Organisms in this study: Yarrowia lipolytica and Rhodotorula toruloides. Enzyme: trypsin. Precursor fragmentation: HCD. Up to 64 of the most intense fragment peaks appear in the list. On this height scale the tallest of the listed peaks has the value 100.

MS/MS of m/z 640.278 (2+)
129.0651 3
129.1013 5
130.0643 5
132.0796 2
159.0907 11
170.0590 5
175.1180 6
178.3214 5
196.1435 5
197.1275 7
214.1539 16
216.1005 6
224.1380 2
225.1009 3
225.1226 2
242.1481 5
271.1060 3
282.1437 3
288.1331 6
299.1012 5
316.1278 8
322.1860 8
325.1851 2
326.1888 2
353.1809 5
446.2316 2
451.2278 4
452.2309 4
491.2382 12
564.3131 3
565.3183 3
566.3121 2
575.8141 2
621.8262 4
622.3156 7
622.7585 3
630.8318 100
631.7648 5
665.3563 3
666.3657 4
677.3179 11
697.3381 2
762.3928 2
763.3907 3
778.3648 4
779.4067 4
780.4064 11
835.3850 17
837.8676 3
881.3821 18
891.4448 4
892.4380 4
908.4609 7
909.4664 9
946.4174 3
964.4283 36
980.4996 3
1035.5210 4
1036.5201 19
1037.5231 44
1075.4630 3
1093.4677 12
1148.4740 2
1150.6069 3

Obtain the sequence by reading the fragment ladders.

Precursor: m/z 640.278; charge: 2+; neutral mass: 1278.541 Da.

y series (read from the C-terminus; start 19.018, water plus a proton):
y1 175.1180: +156.1002 = R
y ion 491.2382: +316.1202 = a gap (residues unknown)
y ion 677.3179: +186.0797 = W
y ion 778.3648: +101.0469 = T
y ion 835.3850: +57.0202 = G
y ion 964.4283: +129.0433 = E
y ion 1093.4677: +129.0394 = E
Delta mass, final y ion to intact peptide (MH+): 186.08 = W

Sequence with mass gaps: WEEGTW[gap 316.1202]R.

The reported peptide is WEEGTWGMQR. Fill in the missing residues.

Gap 316.1202 -> GMQ (316.121)
The whole peptide comes to 1278.545 Da, against 1278.541 measured.

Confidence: near certain
Peaks accounted for: y8 at 964.43, y7 at 835.39, y9 at 1093.47, y4 at 491.24, W immonium at 159.09, y5 at 677.32, b2 at 316.13, y1 at 175.12, a2 at 288.13, prec-NH3++ at 631.76, y6 at 778.36, y8-H2O at 946.42, y9-H2O at 1075.46
Likely co-fragmented peptide: QIGAQNTLEFR/2 at m/z 638.83, with b2 at 242.15, y2 at 322.19, y3 at 451.23, y4 at 564.31, y5 at 665.36, y6 at 779.41, y9 at 1035.52